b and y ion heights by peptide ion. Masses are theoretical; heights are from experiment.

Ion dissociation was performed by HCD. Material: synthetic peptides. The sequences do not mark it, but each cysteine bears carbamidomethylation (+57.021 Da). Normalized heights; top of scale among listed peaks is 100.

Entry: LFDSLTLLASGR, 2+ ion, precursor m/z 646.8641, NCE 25
[
175.12/2.0 "y(1)"
232.14/10.0 "y(2)"
261.16/43.0 "b(2)"
319.17/29.0 "y(3)"
376.19/26.0 "b(3)"
390.21/55.0 "y(4)"
463.22/18.0 "b(4)"
503.29/56.0 "y(5)"
576.30/13.0 "b(5)"
590.32/4.0 "y(11)++"
616.38/40.0 "y(6)"
677.35/8.0 "b(6)"
717.43/100.0 "y(7)"
790.43/7.0 "b(7)"
830.51/19.0 "y(8)"
903.52/3.0 "b(8)"
917.54/23.0 "y(9)"
974.56/2.0 "b(9)"
1032.57/72.0 "y(10)"
1179.64/8.0 "y(11)"
]

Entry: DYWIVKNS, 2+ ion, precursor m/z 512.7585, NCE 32
[
106.05/7.0 "y(1)"
220.09/22.0 "y(2)"
279.10/32.0 "b(2)"
348.19/100.0 "y(3)"
447.26/95.0 "y(4)"
465.18/57.0 "b(3)"
560.34/63.0 "y(5)"
578.26/13.0 "b(4)"
746.42/52.0 "y(6)"
]

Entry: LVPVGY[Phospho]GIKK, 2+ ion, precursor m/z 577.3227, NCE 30
[
147.11/4.0 "y(1)"
213.16/6.0 "b(2)"
275.21/1.0 "y(2)"
422.72/1.0 "y(7)++"
445.31/1.0 "y(4)"
471.25/100.0 "y(8)++"
520.78/1.0 "y(9)++"
745.36/19.0 "y(6)"
844.43/7.0 "y(7)"
941.49/25.0 "y(8)"
]

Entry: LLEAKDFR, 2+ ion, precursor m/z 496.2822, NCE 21
[
227.18/22.2 "b(2)"
322.19/100.0 "y(2)"
383.20/22.2 "y(6)++"
439.74/22.2 "y(7)++"
670.38/55.6 "b(6)"
765.39/22.2 "y(6)"
]

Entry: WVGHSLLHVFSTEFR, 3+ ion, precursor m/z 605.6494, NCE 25
[
175.12/2.0 "y(1)"
286.15/13.0 "b(2)"
322.19/11.0 "y(2)"
343.18/2.0 "b(3)"
465.75/35.0 "b(8)++"
511.76/7.0 "y(8)++"
515.29/24.0 "b(9)++"
552.28/4.0 "y(4)"
568.30/1.0 "y(9)++"
588.82/6.0 "b(10)++"
632.34/4.0 "b(11)++"
639.31/16.0 "y(5)"
668.36/12.0 "y(11)++"
736.89/6.0 "y(12)++"
747.38/8.0 "b(13)++"
765.40/100.0 "y(13)++"
786.38/45.0 "y(6)"
793.44/7.0 "b(7)"
814.93/15.0 "y(14)++"
885.45/17.0 "y(7)"
930.49/5.0 "b(8)"
1022.51/4.0 "y(8)"
]

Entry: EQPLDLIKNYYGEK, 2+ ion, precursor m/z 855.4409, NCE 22
[
147.11/3.2 "y(1)"
258.11/12.9 "b(2)"
333.18/4.8 "y(3)"
468.25/1.6 "b(4)"
496.24/3.2 "y(4)"
583.27/1.6 "b(5)"
678.36/1.6 "y(11)++"
696.36/3.2 "b(6)"
726.89/100.0 "y(12)++"
773.35/6.5 "y(6)"
790.92/8.1 "y(13)++"
809.44/4.8 "b(7)"
901.44/8.1 "y(7)"
1014.53/4.8 "y(8)"
1127.61/4.8 "y(9)"
1242.64/4.8 "y(10)"
1452.77/16.1 "y(12)"
]

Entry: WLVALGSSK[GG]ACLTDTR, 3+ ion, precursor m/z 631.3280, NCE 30
[
175.12/10.0 "y(1)"
276.17/100.0 "y(2)"
300.17/95.0 "b(2)"
391.19/18.0 "y(3)"
399.24/22.0 "b(3)"
470.28/12.0 "b(4)"
492.24/41.0 "y(4)"
539.77/23.0 "y(8)++"
583.29/17.0 "y(9)++"
605.33/33.0 "y(5)"
626.80/18.0 "y(10)++"
655.31/49.0 "y(11)++"
711.85/60.0 "y(12)++"
747.37/53.0 "y(13)++"
765.36/61.0 "y(6)"
796.91/57.0 "y(14)++"
836.39/85.0 "y(7)"
853.45/15.0 "y(15)++"
859.43/53.0 "b(15)++"
1078.53/39.0 "y(8)"
1165.56/13.0 "y(9)"
1252.59/8.0 "y(10)"
1309.62/16.0 "y(11)"
]

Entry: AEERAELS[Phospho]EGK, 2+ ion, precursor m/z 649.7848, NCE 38
[
147.11/40.0 "y(1)"
201.09/16.0 "b(2)"
204.13/100.0 "y(2)"
333.18/5.0 "y(3)"
486.23/19.0 "b(4)"
557.27/8.0 "b(5)"
686.31/61.0 "b(6)"
799.39/23.0 "b(7)"
]

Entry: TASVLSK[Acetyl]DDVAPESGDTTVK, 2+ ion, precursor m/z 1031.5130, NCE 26
[
147.11/2.0 "y(1)"
173.09/5.0 "b(2)"
246.18/2.0 "y(2)"
260.12/6.0 "b(3)"
347.23/1.0 "y(3)"
359.19/10.0 "b(4)"
448.28/7.0 "y(4)"
472.28/10.0 "b(5)"
559.31/1.0 "b(6)"
620.33/5.0 "y(6)"
707.36/9.0 "y(7)"
729.41/2.0 "b(7)"
836.40/2.0 "y(8)"
844.44/7.0 "b(8)"
852.42/5.0 "y(16)++"
858.40/3.0 "b(17)++"
933.45/100.0 "y(9)"
959.47/9.0 "b(9)"
1004.49/60.0 "y(10)"
1058.54/9.0 "b(10)"
1103.56/13.0 "y(11)"
1129.57/11.0 "b(11)"
1218.58/15.0 "y(12)"
1333.61/30.0 "y(13)"
1503.72/14.0 "y(14)"
1590.75/30.0 "y(15)"
1703.83/9.0 "y(16)"
]